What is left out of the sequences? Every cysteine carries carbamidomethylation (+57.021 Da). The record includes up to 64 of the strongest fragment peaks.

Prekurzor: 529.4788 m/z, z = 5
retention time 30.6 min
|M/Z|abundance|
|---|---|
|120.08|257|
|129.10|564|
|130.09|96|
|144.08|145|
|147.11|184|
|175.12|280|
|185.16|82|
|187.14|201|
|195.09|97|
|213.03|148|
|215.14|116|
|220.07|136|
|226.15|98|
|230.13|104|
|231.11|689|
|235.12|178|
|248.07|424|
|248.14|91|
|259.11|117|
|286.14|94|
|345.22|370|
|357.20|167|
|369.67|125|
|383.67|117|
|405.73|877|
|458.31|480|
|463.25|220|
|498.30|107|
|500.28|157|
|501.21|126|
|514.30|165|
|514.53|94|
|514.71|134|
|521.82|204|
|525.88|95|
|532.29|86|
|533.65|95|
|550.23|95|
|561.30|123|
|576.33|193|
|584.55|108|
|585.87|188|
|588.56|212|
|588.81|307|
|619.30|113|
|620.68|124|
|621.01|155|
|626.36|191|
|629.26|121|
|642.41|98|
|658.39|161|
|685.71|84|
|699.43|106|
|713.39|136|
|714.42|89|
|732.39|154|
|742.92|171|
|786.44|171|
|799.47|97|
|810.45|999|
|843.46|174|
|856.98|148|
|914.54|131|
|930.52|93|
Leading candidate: QFQDAGHFDAENIKKKQEALVAR (prob. 99%)
Mods: none
Calculated monoisotopic mass: 2642.3565 Da
Error: +0.4 ppm
Bond coverage: 13 of 22
Organism: Homo sapiens
Observed mass: 2642.358 Da
Order not shown by the fragments: Q1-H7, A10-E11, E18-A19, V21-A22
Peak annotations: Imm-F at 120.08, y1 at 175.12, a2 at 248.14, b2-NH3 at 259.11, y3 at 345.22, b7-H2O++ at 383.67, y4 at 458.31, b4-H2O at 501.21, int KKQE at 514.30, b9-H2O++ at 514.71, y9++ at 521.82, precursor-H2O^5 at 525.88, b10-H2O++ at 550.23, y10++ at 585.87, y16+++ at 620.68, y16+++ isotope at 621.01, b6-H2O at 629.26, y11++ at 642.41, y6 at 658.39, y12++ at 699.43, y7 at 786.44, y14++ at 799.47, y15++ at 856.98, y8 at 914.54, y16++ at 930.52

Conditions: The sample material stems from Homo sapiens. Recorded for this sample: clinical group: histologically normal; time: fetal; material: heart; extract: basic reversed-phase peptide fractionation; method: basic reversed-phase fractionation, LTQ Orbitrap Elite; fraction: 02. Proteolysis was carried out with trypsin. Fragment ions were generated by HCD.